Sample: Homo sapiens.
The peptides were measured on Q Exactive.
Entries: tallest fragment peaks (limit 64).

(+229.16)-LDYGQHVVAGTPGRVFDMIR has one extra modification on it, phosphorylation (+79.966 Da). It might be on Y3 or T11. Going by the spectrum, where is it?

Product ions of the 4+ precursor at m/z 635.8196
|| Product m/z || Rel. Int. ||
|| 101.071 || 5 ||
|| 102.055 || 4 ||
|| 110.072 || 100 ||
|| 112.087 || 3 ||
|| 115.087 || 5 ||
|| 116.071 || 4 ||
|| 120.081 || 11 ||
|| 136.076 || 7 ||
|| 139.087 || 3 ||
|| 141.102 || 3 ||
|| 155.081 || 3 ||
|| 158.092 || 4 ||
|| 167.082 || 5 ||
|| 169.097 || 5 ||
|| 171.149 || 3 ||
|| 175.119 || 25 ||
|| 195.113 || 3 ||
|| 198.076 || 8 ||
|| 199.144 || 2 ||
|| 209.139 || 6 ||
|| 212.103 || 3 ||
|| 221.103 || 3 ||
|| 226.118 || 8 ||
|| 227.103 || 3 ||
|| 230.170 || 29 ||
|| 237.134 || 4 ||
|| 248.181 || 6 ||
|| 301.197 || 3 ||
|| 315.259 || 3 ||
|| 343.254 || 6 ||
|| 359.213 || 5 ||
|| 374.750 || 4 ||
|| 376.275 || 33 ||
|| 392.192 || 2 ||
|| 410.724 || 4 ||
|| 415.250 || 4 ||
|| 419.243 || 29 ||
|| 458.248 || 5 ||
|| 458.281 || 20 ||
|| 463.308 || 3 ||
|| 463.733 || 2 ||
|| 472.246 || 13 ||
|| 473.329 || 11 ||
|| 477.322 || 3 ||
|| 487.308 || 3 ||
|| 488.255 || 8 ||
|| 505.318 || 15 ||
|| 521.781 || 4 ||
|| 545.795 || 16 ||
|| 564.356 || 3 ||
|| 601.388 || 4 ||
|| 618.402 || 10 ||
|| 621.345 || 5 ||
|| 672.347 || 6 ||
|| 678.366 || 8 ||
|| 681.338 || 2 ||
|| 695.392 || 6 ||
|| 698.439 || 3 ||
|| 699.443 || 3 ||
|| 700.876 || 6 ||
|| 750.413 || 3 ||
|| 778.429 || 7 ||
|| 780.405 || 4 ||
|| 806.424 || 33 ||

So it is T11: (+229.16)-LDYGQHVVAGT(+79.97)PGRVFDMIR. T11, not Y3, is consistent with b6²⁺ at 472.246, b4 at 678.366 and b5 at 806.424.

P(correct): 0.99
Peak assignments: 110.072 -> immonium H; 806.424 -> b5; 419.243 -> y3; 230.170 -> intact tag; 175.119 -> y1; 458.281 -> b2; 545.795 -> y9²⁺; 472.246 -> b6²⁺; 120.081 -> immonium F; 678.366 -> b4; 778.429 -> a5; 136.076 -> immonium Y; 700.876 -> y13-H3PO4²⁺; 209.139 -> internal HV-CO; 343.254 -> b1; 672.347 -> internal PGRVFD; 621.345 -> b3; 101.071 -> immonium Q; 237.134 -> internal HV; 158.092 -> y1-NH3; 521.781 -> b7²⁺; 780.405 -> y6; 112.087 -> immonium R-NH3; 171.149 -> internal VV-CO; 750.413 -> y14-H3PO4²⁺; 315.259 -> a1; 155.081 -> internal PG; 681.338 -> y5; 199.144 -> internal VV; 463.733 -> b6-NH3²⁺